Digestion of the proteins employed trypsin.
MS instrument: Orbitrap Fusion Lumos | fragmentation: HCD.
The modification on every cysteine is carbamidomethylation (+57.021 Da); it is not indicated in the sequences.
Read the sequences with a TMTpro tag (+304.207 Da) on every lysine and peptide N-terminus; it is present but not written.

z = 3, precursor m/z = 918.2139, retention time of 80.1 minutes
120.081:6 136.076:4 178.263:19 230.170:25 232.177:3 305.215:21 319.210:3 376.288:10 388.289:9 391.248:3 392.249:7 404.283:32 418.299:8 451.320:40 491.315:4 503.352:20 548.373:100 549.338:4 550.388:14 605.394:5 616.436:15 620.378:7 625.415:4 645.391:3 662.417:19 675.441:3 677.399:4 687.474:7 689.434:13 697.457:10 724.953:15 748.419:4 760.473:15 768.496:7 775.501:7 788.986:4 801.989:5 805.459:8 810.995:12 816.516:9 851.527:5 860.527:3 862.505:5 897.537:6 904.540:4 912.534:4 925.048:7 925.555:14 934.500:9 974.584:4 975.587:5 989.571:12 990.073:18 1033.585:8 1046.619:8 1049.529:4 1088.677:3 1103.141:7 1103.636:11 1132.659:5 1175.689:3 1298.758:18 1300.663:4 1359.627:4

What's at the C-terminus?
Lysine, written K.

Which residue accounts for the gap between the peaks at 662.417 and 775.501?
Gap of 113.084 observed, consistent with residue mass 113.084 for leucine or isoleucine (L/I).

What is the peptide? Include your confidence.
1) VVIAEKEAATVEELNPK, probability 99%

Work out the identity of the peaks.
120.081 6 ?
136.076 4 ?
178.263 19 ?
230.170 25 ?
232.177 3 ?
305.215 21 tag ion
319.210 3 ?
376.288 10 a1
388.289 9 ?
391.248 3 ?
392.249 7 ?
404.283 32 b1
418.299 8 ?
451.320 40 y1
491.315 4 ?
503.352 20 b2
548.373 100 y2
549.338 4 ?
550.388 14 ?
605.394 5 ?
616.436 15 b3
620.378 7 ?
625.415 4 ?
645.391 3 y3-NH3
662.417 19 y3
675.441 3 ?
677.399 4 ?
687.474 7 b4
689.434 13 b7++
697.457 10 ?
724.953 15 b8++
748.419 4 ?
760.473 15 b9++
768.496 7 ?
775.501 7 y4
788.986 4 ?
801.989 5 b10-H2O++
805.459 8 ?
810.995 12 b10++
816.516 9 b5
851.527 5 b11-H2O++
860.527 3 b11++
862.505 5 ?
897.537 6 ?
904.540 4 y5
912.534 4 parent-NH3+++
925.048 7 b12++
925.555 14 b12++ iso1
934.500 9 ?
974.584 4 ?
975.587 5 ?
989.571 12 b13++
990.073 18 b13++ iso1
1033.585 8 y6
1046.619 8 ?
1049.529 4 ?
1088.677 3 ?
1103.141 7 b15++
1103.636 11 b15++ iso1
1132.659 5 y7
1175.689 3 ?
1298.758 18 ?
1300.663 4 ?
1359.627 4 ?
Likely also present: LMAGQEDSNGCINYEAFVK (3+, m/z 918.79): b2 at 549.338; y2 at 550.388; b3 at 620.378; b4 at 677.399; y3 at 697.457; y4 at 768.496; b5 at 805.459; y5 at 897.537; b6 at 934.500; b7 at 1049.529